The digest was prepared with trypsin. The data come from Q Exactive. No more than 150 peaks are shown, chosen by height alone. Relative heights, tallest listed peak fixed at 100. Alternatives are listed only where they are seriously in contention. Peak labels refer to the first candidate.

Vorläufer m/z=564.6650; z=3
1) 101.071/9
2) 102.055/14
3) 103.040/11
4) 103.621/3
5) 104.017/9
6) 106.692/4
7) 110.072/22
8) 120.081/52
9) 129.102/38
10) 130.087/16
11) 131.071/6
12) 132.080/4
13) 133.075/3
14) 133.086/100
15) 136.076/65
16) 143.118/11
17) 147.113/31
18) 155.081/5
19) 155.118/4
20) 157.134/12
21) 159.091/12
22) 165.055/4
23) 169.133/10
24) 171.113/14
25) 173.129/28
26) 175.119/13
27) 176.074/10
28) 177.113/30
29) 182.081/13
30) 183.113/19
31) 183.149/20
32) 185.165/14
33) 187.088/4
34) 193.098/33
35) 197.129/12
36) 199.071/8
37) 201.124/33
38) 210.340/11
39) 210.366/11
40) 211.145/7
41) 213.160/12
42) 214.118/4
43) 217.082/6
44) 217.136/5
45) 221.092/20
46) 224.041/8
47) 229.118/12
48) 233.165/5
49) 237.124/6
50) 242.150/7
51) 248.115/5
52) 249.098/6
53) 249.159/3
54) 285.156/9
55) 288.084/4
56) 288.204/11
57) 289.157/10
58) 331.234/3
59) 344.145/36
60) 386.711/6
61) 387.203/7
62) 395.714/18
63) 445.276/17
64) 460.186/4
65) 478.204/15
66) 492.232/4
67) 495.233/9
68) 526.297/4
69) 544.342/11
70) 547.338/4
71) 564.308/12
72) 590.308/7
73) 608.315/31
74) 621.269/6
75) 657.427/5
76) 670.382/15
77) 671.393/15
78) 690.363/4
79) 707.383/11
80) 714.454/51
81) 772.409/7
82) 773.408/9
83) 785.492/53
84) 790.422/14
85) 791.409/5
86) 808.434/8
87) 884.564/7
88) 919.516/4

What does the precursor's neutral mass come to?
Multiplying (m/z − 1.00728) by 3 gives a neutral mass of 1690.973 Da.

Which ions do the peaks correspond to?
101.07  a1
110.07  H immonium
129.10  y1-H2O
130.09  y1-NH3
147.11  y1
242.15  internal AGL
248.12  b5²⁺
249.10  b2-NH3
285.16  internal VNA
331.23  y3
395.71  b8-H2O²⁺
445.28  y4
478.20  b5-NH3
495.23  b5
544.34  y5
590.31  b6-H2O
608.32  b6
657.43  y6
690.36  b7-NH3
707.38  b7
714.45  y7
785.49  y8
790.42  b8-H2O
791.41  b8-NH3
808.43  b8
884.56  y9

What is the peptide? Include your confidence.
- QHGTAIVTVAGLVNALK | 0.99

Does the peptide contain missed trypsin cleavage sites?
No, none.

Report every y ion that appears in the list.
y1, y3, y4, y5, y6, y7, y8 and y9.

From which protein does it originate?
Bifunctional malic/malolactic enzyme (ytsJ, O34962), residues 160 to 176.

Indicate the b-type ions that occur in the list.
b5, b6, b7 and b8.